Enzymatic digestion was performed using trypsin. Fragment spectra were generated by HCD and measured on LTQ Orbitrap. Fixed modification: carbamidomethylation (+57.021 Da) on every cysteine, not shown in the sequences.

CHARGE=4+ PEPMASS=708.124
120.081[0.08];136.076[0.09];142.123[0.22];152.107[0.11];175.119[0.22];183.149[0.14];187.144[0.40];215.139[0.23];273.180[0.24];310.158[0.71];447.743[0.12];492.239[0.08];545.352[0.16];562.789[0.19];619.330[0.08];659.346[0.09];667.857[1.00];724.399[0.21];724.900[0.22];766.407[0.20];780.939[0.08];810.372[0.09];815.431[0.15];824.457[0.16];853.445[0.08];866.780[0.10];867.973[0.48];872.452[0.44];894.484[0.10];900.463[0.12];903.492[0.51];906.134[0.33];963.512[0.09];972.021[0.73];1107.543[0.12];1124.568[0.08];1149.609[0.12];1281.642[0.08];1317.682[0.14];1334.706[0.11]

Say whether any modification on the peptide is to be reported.
Yes, record biotinylation on K6.

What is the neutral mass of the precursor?
Using (m/z − 1.00728) × 4, the mass is 2828.467 Da.

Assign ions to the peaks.
120.081 -> F immonium; 175.119 -> y1; 187.144 -> a2; 215.139 -> b2; 273.180 -> y4^2+; 447.743 -> y7^2+; 492.239 -> K(+226.08)H internal; 545.352 -> y4; 562.789 -> y9^2+; 619.330 -> y10^2+; 659.346 -> y11-NH3^2+; 667.857 -> y11^2+; 724.399 -> y12^2+; 724.900 -> y12^2+ M+1; 766.407 -> y18^3+; 780.939 -> y13^2+; 815.431 -> y19^3+; 824.457 -> y14^2+; 867.973 -> y15^2+; 872.452 -> y21^3+; 894.484 -> y7; 903.492 -> y16^2+; 906.134 -> y22^3+; 963.512 -> y17-NH3^2+; 972.021 -> y17^2+; 1107.543 -> y9-NH3; 1124.568 -> y9; 1317.682 -> y11-NH3; 1334.706 -> y11

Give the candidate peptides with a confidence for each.
LTGNFK(+226.08)HASSILPITEFSDITRR [0.85] or something unlisted [0.15]

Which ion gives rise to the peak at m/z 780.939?
The peak at m/z 780.939 comes from y13^2+, that is, the last 13 residues (ILPITEFSDITRR), charge 2+.

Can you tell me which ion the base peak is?
What appears at m/z 667.857 is y11^2+, namely the last 11 residues (PITEFSDITRR), charge 2+.

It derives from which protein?
Lamina-associated polypeptide 2, isoforms beta/delta/epsilon/gamma (Tmpo, Q61029), residues 297 to 319.